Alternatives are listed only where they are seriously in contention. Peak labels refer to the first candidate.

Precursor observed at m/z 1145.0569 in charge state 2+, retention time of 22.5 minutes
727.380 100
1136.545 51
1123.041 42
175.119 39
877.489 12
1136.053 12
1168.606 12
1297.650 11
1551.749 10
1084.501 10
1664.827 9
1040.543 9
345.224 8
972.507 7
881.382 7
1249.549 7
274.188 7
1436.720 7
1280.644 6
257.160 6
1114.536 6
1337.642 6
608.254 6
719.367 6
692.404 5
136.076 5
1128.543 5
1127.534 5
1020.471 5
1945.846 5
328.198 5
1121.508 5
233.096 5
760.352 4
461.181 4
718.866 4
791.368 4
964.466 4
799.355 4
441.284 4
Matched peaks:
Y immonium	136.076
y1	175.119
b2	233.096
y2-17	257.160
y2	274.188
y3-17	328.198
y3	345.224
y4-17	441.284
b4	461.181
b5	608.254
y6	692.404
y12-17^2+	718.866
y12-17^2+ iso1	719.367
y12^2+	727.380
b13^2+	799.355
y8	877.489
y9	1040.543
b9	1121.508
precursor-18^2+	1136.053
precursor-17^2+	1136.545
y10	1168.606
b10	1249.549
y11	1297.650
y12-17	1436.720
y13-17	1551.749
y14-17	1664.827
Best hit: TMNNFLDREQYGQYALAVR 0.99
Modifications: none; Formula: C100H153N29O31S; Mass error: -0.7 ppm; Intensity explained: 75%; Bonds covered: 12 of 18; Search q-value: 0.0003; Protein: Desmoglein-1 (DSG1, Q02413); Position in protein: 220-238; Protein's organism: Homo sapiens; Precursor neutral mass: 2288.099 Da

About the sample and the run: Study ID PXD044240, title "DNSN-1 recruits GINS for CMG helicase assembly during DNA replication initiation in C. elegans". Sample source (organism): Caenorhabditis elegans. Sample details: material: embryo extract; extract: immunoprecipitation of GFP- or TAP-tagged protein. The peptides come from proteins digested with trypsin. The experiment used Q Exactive as its mass spectrometer.